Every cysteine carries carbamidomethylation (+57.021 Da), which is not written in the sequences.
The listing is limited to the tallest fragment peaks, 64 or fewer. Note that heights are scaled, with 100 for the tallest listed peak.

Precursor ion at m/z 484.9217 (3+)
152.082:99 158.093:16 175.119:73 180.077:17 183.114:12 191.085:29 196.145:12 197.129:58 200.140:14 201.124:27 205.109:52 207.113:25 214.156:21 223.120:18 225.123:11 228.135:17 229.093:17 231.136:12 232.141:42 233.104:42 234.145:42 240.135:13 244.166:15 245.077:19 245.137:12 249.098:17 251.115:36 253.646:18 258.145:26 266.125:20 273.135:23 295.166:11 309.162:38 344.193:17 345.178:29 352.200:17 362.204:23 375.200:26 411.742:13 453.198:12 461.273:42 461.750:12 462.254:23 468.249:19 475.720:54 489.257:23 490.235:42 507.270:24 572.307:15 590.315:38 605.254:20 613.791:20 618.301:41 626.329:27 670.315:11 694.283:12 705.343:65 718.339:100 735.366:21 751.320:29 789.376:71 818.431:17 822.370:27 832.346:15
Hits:
1) QLQHQLN[+0.9840]EVQSK (99%)
Modified residues: deamidation on N7
Precursor error: +4.4 ppm
Explained intensity: 26%
Cleavages seen: 7 of 11
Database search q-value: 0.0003
Measured neutral mass: 1451.743 Da
What each peak is: 214.156 a2; 225.123 b2-NH3; 234.145 y2; 309.162 b5-H2O^2; 344.193 y3-H2O; 345.178 y3-NH3; 352.200 b3-H2O; 362.204 y3; 461.273 y4; 489.257 b4-H2O; 507.270 b4; 572.307 y5-H2O; 590.315 y5; 618.301 b5-NH3; 705.343 y6; 818.431 y7

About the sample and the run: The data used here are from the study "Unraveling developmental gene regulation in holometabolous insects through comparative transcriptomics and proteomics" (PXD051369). Sample source (organism): Bombyx mori. Recorded for this sample: material: whole animal; time: pupa, day 3 post-pupation; stage: pupa. Proteins were digested with trypsin. MS instrument: Orbitrap Exploris 480 | fragmentation: HCD.